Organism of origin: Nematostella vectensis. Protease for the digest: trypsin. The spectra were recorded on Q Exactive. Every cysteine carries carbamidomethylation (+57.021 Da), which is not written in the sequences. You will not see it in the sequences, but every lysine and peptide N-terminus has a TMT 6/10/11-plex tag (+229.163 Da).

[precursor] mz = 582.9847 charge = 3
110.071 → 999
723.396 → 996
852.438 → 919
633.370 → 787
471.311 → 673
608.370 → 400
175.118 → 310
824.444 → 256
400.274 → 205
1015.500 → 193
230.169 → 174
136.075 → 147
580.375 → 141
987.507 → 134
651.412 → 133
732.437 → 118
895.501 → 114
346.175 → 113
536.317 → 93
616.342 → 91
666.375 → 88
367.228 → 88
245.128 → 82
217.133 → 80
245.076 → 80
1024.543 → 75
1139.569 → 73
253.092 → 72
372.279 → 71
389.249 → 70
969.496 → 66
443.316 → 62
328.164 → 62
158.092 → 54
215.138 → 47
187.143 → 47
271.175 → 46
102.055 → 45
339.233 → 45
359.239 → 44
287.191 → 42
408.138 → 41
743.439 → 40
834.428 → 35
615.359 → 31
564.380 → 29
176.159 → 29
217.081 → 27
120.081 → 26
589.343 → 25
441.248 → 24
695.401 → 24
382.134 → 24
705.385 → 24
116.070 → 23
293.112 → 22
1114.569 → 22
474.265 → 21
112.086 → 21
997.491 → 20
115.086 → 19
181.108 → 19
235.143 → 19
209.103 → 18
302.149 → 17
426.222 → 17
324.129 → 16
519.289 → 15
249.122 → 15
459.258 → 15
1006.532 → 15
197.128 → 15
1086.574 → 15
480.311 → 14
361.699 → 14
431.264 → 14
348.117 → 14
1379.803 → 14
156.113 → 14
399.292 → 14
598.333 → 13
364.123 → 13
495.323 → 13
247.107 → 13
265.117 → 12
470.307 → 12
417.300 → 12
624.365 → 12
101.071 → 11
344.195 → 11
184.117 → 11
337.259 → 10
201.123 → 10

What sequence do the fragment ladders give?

The precursor is at m/z 582.9847, its charge is 3+, and its neutral mass is 1745.932 Da.

The y-ion series, read from the C-terminus, with a start of 19.018 (water plus a proton):
y1 175.118: +156.100 = R
y3 389.249: +214.131 = a gap that may be L/I + T (this step gives no order)
y4 536.317: +147.068 = F
y5 633.370: +97.053 = P
y6 732.437: +99.067 = V
y7 895.501: +163.064 = Y
y8 1024.543: +129.042 = E
y9 1139.569: +115.026 = D
From the final y ion to the whole peptide (MH+): 607.37 = a stretch that the mass alone does not identify

b series, read from the N-terminus, starting from a proton (1.007):
b1 287.191: +286.184 = G with the terminal +229.16
b2 400.274: +113.083 = L/I
b3 471.311: +71.037 = A
b4 608.370: +137.059 = H
b5 723.396: +115.026 = D
b6 852.438: +129.042 = E
b7 1015.500: +163.062 = Y
b8 1114.569: +99.069 = V

Sequence with mass gaps: GLAHDEYVPF{214.131}R. L stands for leucine or isoleucine, which have the same mass.

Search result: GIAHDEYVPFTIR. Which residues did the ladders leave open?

214.131 Da is TI, whose residues add up to 214.132.
Total: 1745.930 Da calculated, 1745.932 Da from the precursor.

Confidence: confident, 99%
Assignments: 102.06 [imm. E] | 110.07 [imm. H] | 112.09 [imm. R-NH3] | 120.08 [imm. F] | 136.08 [imm. Y] | 158.09 [y1-NH3] | 175.12 [y1] | 181.11 [internal-AH-CO] | 187.14 [internal-TI-CO] | 197.13 [internal-VP] | 209.10 [internal-AH] | 215.14 [internal-TI] | 217.08 [internal-DE-CO] | 217.13 [internal-PF-CO] | 230.17 [whole tag] | 245.08 [internal-DE] | 245.13 [internal-PF] | 249.12 [internal-FT] | 253.09 [internal-HD] | 265.12 [internal-EY-CO] | 271.18 [y2-NH3] | 287.19 [b1] | 293.11 [internal-EY] | 324.13 [internal-AHD] | 328.16 [internal-PFT-H2O] | 344.20 [internal-VPF] | 346.18 [internal-PFT] | 364.12 [internal-HDE-H2O] | 372.28 [a2] | 382.13 [internal-HDE] | 389.25 [y3] | 400.27 [b2] | 408.14 [internal-DEY] | 443.32 [a3] | 459.26 [internal-PFTI] | 471.31 [b3] | 519.29 [y4-NH3] | 536.32 [y4] | 580.38 [a4] | 608.37 [b4] | 615.36 [y5-H2O] | 616.34 [y5-NH3] | 633.37 [y5] | 695.40 [a5] | 705.39 [b5-H2O] | 723.40 [b5] | 732.44 [y6] | 824.44 [a6] | 834.43 [b6-H2O] | 852.44 [b6] | 895.50 [y7] | 987.51 [a7] | 997.49 [b7-H2O] | 1006.53 [y8-H2O] | 1015.50 [b7] | 1024.54 [y8] | 1086.57 [a8] | 1114.57 [b8] | 1139.57 [y9]